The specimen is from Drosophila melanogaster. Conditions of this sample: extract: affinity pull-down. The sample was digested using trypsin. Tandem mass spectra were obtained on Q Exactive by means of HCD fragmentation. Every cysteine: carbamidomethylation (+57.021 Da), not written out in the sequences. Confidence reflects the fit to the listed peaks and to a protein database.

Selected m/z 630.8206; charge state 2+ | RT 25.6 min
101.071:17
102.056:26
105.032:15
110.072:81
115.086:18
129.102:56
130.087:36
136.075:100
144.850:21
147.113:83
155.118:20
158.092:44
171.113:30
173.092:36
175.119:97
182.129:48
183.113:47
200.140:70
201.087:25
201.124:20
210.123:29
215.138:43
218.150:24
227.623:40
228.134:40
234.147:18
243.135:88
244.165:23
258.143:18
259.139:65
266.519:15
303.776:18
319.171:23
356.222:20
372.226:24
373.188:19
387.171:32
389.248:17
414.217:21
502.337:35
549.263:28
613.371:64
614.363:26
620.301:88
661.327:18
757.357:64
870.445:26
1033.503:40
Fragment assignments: a(1) 101.071, immonium E 102.056, immonium H 110.072, immonium Y 136.075, y(1)-NH3 158.092, internal AT 173.092, y(1) 175.119, a(2) 200.140, b(2)-H2O 210.123, b(2) 228.134, y(3) 319.171, b(3)-H2O 373.188, y(5) 549.263, y(6) 620.301, y(7) 757.357, y(8) 870.445, y(9) 1033.503
Match: QVYLHATEGSR 0.99
PTMs: none | Molecular formula: C54H85N17O18 | Monoisotopic mass: 1259.6258 Da | Error: +0.6 ppm | Intensity explained: 45% | Backbone bonds with an ion: 7 of 10 | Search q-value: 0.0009 | Precursor neutral mass: 1259.627 Da